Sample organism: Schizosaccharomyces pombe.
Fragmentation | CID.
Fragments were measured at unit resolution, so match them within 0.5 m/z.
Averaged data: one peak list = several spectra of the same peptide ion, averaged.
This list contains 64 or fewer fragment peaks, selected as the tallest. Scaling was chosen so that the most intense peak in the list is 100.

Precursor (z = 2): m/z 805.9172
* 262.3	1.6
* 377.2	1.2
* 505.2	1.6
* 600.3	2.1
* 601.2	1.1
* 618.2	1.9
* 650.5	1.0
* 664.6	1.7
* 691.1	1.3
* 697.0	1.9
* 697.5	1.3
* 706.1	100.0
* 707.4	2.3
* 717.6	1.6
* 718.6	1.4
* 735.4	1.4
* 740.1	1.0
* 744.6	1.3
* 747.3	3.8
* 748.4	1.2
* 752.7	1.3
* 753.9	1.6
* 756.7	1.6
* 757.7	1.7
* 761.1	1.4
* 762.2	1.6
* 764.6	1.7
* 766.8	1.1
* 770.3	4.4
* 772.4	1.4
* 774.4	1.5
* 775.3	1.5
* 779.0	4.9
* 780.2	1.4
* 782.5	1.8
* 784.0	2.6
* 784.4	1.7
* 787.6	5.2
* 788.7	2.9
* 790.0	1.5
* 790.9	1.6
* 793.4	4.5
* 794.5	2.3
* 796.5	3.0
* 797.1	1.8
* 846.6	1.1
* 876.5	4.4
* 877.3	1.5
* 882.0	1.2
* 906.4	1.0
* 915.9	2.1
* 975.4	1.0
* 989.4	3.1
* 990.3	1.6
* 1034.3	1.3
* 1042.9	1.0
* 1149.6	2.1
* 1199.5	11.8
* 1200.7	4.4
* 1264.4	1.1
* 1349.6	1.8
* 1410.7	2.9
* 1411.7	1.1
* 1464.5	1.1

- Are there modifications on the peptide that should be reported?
  No, nothing to report.

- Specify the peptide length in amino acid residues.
  Residues: 14.

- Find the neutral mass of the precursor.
  Subtract 1.00728 from the m/z and multiply the result by 2: 1609.820 Da.

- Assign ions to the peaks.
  {"y6": 747.3, "y7": 876.5, "y8": 989.4, "y10": 1199.5, "y12": 1410.7, "y12^2": 706.1, "a7": 707.4, "y6 isotope": 748.4, "y8 isotope": 990.3, "y10 isotope": 1200.7, "y12 isotope": 1411.7}

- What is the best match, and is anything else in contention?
  SLPNPLLEELQDDK, 99%

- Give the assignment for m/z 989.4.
  For m/z 989.4, the assignment is y8: the last 8 residues (LEELQDDK), charge 1+.

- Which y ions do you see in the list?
  y6, y7, y8, y10 and y12.

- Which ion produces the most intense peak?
  The annotation at m/z 706.1 is y12^2, which stands for the last 12 residues (PNPLLEELQDDK), charge 2+.